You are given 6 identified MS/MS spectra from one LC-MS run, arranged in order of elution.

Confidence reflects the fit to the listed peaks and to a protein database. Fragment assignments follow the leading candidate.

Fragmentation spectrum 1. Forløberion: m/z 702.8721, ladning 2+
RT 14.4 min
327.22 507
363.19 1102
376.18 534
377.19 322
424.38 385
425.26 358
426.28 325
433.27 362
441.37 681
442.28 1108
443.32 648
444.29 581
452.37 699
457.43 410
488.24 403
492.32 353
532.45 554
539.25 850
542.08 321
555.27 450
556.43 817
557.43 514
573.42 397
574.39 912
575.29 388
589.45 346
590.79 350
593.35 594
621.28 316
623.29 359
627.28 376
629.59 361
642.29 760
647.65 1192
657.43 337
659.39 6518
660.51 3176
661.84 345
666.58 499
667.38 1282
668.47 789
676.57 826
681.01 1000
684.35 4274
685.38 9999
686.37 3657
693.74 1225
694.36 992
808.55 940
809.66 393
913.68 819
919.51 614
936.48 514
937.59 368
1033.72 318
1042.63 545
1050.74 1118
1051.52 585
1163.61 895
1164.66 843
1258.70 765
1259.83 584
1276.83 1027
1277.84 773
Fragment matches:
mz,ion
363.19,y3
441.37,a4
452.37,b4-NH3
492.32,y4
593.35,y5
666.58,b6-H2O
667.38,b6-NH3
684.35,b6
693.74,parent-H2O 2+
808.55,y7
809.66,y7 isotope
913.68,b8
919.51,y8-NH3
936.48,y8
937.59,y8 isotope
1042.63,b9
1050.74,y9
1163.61,y10
1276.83,y11
1277.84,y11 isotope
Match: KLLNQSQTETDK
How sure: 0.99
Other candidates: -
Calculated mass: 1403.7256 Da | Protein match: Oligopeptide-binding protein OppA (oppA, P24141) | Precursor neutral mass: 1403.730 Da

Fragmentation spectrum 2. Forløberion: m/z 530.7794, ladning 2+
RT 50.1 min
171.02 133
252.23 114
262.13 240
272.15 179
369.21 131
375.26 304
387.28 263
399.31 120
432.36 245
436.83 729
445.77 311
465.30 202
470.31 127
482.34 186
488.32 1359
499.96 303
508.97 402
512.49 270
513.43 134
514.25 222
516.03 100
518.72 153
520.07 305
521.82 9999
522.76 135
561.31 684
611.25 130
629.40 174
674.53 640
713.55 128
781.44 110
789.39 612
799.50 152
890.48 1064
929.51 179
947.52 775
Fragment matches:
mz,ion
262.13,y2
387.28,b4
432.36,y4
436.83,y8-H2O 2+
445.77,y8 2+
465.30,y9-H2O 2+
482.34,b5-H2O
521.82,parent-H2O 2+
561.31,y5
629.40,b6
674.53,y6
781.44,b8-H2O
789.39,y7
799.50,b8
890.48,y8
947.52,y9
Match: IGTDIEAVDK
How sure: 0.99
Other candidates: -
Calculated mass: 1059.5448 Da | Protein match: Valine--tRNA ligase (valS, Q05873) | Precursor neutral mass: 1059.544 Da

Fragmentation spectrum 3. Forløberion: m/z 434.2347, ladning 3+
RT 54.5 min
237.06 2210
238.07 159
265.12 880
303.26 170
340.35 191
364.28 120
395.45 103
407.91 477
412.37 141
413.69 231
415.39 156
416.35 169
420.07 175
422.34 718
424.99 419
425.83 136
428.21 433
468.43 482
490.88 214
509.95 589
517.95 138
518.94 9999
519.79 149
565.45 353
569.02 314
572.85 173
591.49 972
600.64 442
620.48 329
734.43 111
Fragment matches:
mz,ion
237.06,a2
265.12,b2
468.43,y8 2+
490.88,b8-H2O 2+
509.95,y9-H2O 2+
518.94,y9 2+
569.02,b10-H2O 2+
591.49,y10-H2O 2+
600.64,y10 2+
Match: TYTFTIRDGVK
How sure: 0.90
Other candidates: -
Calculated mass: 1299.6823 Da | Protein match: Oligopeptide-binding protein OppA (oppA, P24141) | Precursor neutral mass: 1299.682 Da

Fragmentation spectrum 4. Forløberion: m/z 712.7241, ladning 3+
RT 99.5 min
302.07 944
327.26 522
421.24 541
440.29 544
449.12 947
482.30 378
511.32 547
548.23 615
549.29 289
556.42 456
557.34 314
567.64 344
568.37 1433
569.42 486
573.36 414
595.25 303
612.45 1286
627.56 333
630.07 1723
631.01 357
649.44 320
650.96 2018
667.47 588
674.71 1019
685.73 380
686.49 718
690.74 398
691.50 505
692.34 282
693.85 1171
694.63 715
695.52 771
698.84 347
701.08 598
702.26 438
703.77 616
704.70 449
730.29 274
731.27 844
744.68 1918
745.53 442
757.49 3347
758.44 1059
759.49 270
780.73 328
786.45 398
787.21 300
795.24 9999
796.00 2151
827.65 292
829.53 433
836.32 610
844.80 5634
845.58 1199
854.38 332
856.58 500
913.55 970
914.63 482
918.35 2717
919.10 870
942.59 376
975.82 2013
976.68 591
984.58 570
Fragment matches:
mz,ion
302.07,b3
449.12,b4
548.23,b5
549.29,b5 isotope
573.36,y5
612.45,y16 3+
630.07,y11 2+
650.96,y17 3+
674.71,y18 3+
686.49,y6
693.85,y12 2+
744.68,y13 2+
795.24,y14 2+
844.80,y15 2+
856.58,y8
918.35,y16 2+
975.82,y17 2+
Match: DADFVTTQFRVGLLQARAK
How sure: 0.99
Other candidates: -
Calculated mass: 2135.1487 Da | Protein match: Probable 6-phospho-beta-glucosidase (licH, P46320) | Precursor neutral mass: 2135.150 Da

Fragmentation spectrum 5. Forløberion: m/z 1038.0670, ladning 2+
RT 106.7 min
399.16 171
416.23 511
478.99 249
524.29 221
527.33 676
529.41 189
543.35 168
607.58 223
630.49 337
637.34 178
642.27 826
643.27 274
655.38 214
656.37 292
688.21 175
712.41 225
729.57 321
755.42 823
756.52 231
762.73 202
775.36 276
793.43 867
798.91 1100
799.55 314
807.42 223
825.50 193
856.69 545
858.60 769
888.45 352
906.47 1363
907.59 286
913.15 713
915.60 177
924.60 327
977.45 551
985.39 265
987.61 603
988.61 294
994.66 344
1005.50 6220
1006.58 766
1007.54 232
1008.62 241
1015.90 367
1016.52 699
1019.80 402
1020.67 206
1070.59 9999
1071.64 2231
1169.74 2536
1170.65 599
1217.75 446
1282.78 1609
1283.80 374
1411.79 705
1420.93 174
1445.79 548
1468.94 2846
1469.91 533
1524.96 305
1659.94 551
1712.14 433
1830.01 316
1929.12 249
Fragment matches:
mz,ion
416.23,y4
529.41,y5
630.49,y6
642.27,y12 2+
712.41,y7-NH3
729.57,y7
775.36,b7-H2O
793.43,b7
798.91,y15 2+
856.69,y16 2+
858.60,y8
888.45,b8-H2O
906.47,b8
907.59,b8 isotope
913.15,y17 2+
987.61,b9-H2O
994.66,y18 2+
1005.50,b9
1006.58,b9 isotope
1070.59,y10
1071.64,y10 isotope
1169.74,y11
1170.65,y11 isotope
1217.75,b11
1282.78,y12
1283.80,y12 isotope
1411.79,y13
1445.79,b13
1468.94,y14
1469.91,y14 isotope
1659.94,b15
1830.01,b17
1929.12,b18
Match: SYIDKGELVPDEVTIGIVK
How sure: 0.99
Other candidates: -
Calculated mass: 2074.1198 Da | Protein match: Adenylate kinase (adk, P16304) | Precursor neutral mass: 2074.119 Da

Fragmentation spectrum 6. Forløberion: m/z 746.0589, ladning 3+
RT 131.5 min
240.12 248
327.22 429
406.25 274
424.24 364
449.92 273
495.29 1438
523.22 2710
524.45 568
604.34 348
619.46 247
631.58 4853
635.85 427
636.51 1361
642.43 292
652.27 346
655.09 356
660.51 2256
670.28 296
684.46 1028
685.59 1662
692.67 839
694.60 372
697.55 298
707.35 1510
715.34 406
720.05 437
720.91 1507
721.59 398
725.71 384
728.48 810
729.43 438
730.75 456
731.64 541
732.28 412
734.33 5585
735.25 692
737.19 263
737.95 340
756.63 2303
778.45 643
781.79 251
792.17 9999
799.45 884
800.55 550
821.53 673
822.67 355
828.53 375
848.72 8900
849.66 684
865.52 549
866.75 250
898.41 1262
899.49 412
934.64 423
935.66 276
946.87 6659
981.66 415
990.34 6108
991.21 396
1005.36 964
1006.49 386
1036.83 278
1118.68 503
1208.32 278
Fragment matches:
mz,ion
240.12,b2-H2O
327.22,b3-H2O
424.24,b4-H2O
523.22,b5-H2O
631.58,y18 3+
636.51,b6-H2O
660.51,y19 3+
684.46,y6
685.59,y12 2+
707.35,b7-H2O
720.91,y13 2+
756.63,y14 2+
778.45,b8-H2O
792.17,y15 2+
799.45,y7
800.55,y7 isotope
848.72,y16 2+
898.41,y8 or y17 2+
946.87,y18 2+
990.34,y19 2+
Match: EQSPVIAAASDRLVDYLGGFK
How sure: 0.99
Other candidates: -
Calculated mass: 2235.1535 Da | Protein match: 6-phospho-5-dehydro-2-deoxy-D-gluconate aldolase (iolJ, P42420) | Precursor neutral mass: 2235.155 Da

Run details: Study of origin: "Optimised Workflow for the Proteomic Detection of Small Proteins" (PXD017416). organism=Bacillus subtilis subsp. subtilis str. 168. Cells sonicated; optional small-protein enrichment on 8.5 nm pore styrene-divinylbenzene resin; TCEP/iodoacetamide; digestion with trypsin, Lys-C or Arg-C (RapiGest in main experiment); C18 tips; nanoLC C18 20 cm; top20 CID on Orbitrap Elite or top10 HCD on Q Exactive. Experimental condition: strain: 168 trp+; material: cells; extract: Lys-C digest; method: LTQ Orbitrap Elite, CID. Proteins were subjected to digestion with trypsin. Fragmentation type: CID. The fragment scans are low resolution (about ±0.5 m/z).